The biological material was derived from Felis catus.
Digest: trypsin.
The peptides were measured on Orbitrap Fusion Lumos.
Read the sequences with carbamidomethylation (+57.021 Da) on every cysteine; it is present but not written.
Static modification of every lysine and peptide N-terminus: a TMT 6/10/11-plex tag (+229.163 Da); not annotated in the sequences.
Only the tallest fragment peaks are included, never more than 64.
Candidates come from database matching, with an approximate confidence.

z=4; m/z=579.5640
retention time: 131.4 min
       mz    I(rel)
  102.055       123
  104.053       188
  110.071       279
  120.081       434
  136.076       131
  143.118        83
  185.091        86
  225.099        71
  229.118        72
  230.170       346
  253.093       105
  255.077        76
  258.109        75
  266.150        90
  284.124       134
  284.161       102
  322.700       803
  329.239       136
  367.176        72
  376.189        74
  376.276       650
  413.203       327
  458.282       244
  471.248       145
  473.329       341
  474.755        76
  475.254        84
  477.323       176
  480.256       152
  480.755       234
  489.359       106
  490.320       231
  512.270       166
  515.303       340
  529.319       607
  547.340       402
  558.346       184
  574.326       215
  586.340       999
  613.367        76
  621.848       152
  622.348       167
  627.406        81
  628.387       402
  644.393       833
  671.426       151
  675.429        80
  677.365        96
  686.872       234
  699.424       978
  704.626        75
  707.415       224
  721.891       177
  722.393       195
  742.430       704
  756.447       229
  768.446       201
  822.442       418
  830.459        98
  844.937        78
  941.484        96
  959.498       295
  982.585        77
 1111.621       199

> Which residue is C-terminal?
K = lysine.

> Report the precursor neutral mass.
Neutral mass = 4 × (m/z − 1.00728) = 2314.227 Da.

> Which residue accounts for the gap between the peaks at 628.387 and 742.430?
Taking the difference yields 114.043, in agreement with asparagine (N), residue mass 114.043.

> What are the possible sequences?
VEAVNMAEGIIHDTETK
Conf.: very high

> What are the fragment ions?
  376.276 y1
  477.323 y2
  707.415 y4
  822.442 y5
  959.498 y6
  480.256 y6 2+
  621.848 y9 2+
  721.891 y11 2+
  329.239 b1
  458.282 b2
  529.319 b3
  628.387 b4
  742.430 b5
  941.484 y6-H2O
  471.248 y6-H2O 2+
  677.365 y10-H2O 2+
  258.109 int. AEG
  102.055 imm(E)
  104.053 imm(M)
  110.071 imm(H)
  230.170 tag ion
  622.348 y9 2+ 13C
  722.393 y11 2+ 13C

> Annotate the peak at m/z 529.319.
The m/z 529.319 peak is b3, meaning the first 3 residues (VEA), charge 1+.

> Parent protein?
Stress-70 protein, mitochondrial (HSPA9, A0ABI7Z9Y6), residues 579 to 595.

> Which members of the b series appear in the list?
b1, b2, b3, b4 and b5.

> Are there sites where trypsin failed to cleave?
There are none.